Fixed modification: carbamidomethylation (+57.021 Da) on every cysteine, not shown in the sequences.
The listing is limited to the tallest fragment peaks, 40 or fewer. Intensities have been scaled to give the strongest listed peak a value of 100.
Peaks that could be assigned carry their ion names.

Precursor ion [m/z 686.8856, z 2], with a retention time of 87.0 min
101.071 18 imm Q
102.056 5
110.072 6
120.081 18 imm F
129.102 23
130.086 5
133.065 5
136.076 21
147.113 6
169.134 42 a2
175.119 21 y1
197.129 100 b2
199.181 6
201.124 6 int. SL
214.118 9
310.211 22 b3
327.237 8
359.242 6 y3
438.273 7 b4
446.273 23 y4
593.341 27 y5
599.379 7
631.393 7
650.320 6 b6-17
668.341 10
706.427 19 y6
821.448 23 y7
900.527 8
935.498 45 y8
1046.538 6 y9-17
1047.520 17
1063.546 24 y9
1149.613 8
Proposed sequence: [+26.0157]-LGLQNDLFSLAR
Posterior probability: 85%
Alternative assignments: anything else, probability 15%
Calculated monoisotopic mass: 1371.7510 Da
Precursor error: +4.1 ppm
Bond coverage: 9 of 11
Observed mass: 1371.757 Da
Order taken from the database: L1-G2, L10-A11

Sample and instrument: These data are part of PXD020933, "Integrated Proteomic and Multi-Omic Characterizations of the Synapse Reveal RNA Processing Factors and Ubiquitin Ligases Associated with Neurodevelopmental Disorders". Organisms in this study: Homo sapiens and Mus musculus. Proteins were cut into peptides with trypsin. Fragment spectra were generated by HCD and measured on Q Exactive.